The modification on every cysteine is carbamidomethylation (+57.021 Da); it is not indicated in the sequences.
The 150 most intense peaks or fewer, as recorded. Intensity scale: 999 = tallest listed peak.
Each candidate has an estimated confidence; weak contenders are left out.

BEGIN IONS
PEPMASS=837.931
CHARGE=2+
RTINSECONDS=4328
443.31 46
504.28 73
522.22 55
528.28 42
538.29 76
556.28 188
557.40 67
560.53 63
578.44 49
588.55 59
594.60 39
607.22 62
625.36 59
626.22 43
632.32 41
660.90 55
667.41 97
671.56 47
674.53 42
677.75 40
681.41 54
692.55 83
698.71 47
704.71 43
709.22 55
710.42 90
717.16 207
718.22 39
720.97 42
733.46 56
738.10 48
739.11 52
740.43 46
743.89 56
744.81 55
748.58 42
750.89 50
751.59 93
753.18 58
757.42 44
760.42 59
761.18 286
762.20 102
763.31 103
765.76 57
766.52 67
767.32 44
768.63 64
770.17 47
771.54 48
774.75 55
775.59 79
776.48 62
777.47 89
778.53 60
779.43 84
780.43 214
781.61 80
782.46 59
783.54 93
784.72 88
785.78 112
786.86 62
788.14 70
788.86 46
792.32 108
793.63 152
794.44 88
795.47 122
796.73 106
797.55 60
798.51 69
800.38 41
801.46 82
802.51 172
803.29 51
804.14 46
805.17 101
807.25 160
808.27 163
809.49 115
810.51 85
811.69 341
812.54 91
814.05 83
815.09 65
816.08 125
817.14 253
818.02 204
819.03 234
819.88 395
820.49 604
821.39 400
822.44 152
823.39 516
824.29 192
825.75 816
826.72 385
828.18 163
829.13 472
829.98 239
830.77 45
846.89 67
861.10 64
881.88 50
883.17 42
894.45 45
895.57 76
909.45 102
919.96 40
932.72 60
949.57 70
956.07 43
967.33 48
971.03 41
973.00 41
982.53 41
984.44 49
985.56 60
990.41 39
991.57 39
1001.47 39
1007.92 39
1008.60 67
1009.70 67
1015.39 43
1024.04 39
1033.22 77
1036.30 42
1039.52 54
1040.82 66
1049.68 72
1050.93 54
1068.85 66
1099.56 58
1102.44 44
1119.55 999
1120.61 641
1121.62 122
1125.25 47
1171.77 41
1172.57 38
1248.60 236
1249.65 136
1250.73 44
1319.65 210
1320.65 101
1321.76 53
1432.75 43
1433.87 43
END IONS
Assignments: 504.28 y4, 667.41 y5, 780.43 y6, 909.45 y7, 1119.55 y9, 1248.60 y10, 1319.65 y11, 1432.75 y12, 556.28 b5, 766.52 b7, 1008.60 b9, 763.31 y6-NH3, 538.29 b5-H2O, 528.28 a5, 625.36 a6, 829.13 p-H2O++, 557.40 b5 M+1, 781.61 y6 M+1, 1120.61 y9 M+1, 1249.65 y10 M+1, 1320.65 y11 M+1, 1433.87 y12 M+1
Interpretation: EIIAEPLEIYNENK
Est. probability: 0.99
Chemical formula: C75H119N17O26 | Explained intensity: 25% | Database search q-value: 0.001 | Protein match: Oligopeptide permease homolog F (oppF, O31310) | Location: 118-131 | Organism: Borreliella burgdorferi | Stretches of unproven order: E1-I2, P6-L7, N11-K14

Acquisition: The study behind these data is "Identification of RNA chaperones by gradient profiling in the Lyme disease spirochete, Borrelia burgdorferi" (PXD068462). Sample source (organism): Borreliella burgdorferi. Gradient profiling of Borrelia burgdorferi lysate on a glycerol gradient to find RNA-binding proteins that co-sediment with small RNAs and nascent mRNAs. Proteins in each gradient fraction of one lysate were identified by label-free LC-MS/MS; candidate proteins were then tested for RNA chaperone activity in vitro. The sample: run type: fraction series; strain: B31-5A4; material: cell lysate; medium: BSK-II medium; extract: glycerol gradient 10-40% fraction; fraction: fraction 7. The protein sample was treated with trypsin for digestion. Acquisition details: instrument LTQ Orbitrap Velos, fragmentation CID. Low-resolution MS/MS; allow 0.5 m/z on fragment masses.